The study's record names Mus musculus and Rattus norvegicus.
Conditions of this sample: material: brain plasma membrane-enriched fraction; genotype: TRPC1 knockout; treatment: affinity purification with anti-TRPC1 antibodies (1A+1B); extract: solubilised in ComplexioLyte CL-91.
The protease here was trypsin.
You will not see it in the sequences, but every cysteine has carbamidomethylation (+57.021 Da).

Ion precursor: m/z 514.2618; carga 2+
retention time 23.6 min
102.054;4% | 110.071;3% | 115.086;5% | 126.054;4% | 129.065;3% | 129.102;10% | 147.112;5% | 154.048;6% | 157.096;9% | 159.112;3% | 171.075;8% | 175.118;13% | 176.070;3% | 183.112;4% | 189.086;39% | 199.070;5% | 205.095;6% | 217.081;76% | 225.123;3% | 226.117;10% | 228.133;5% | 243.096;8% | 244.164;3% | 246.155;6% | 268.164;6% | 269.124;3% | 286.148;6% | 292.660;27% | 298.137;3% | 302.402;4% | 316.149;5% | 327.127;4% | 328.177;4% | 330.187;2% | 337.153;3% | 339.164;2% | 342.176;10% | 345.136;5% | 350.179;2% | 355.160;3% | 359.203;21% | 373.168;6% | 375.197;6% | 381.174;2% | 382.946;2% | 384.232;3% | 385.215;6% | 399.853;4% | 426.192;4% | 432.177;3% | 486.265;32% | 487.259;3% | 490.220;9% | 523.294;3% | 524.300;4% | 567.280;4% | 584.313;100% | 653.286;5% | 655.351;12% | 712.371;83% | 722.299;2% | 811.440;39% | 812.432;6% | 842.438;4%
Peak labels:
102.054: imm(E)
129.065: int(GA)
129.102: int(VG-CO)
157.096: int(VG)
175.118: y1
189.086: a2
199.070: b2-H2O
217.081: b2
226.117: int(PQ)
228.133: int(VGA)
292.660: y5^2
298.137: b3-H2O
316.149: b3
328.177: y6^2
342.176: y3-NH3
355.160: b4-H2O
359.203: y3
373.168: b4
426.192: b5-H2O
487.259: y4
584.313: y5
655.351: y6
712.371: y7
811.440: y8
812.432: y8 13C
Call: SEVGAPQPSR - 0.99
PTMs: none; Calculated mass: 1026.5094 Da; Precursor error: -0.4 ppm; Share of listed intensity explained: 72%; Backbone bonds with an ion: 7 of 9; Source protein: Protein bassoon (Bsn, O88737); Protein positions: 1464-1473; Taxon: Mus musculus; Precursor neutral mass: 1026.509 Da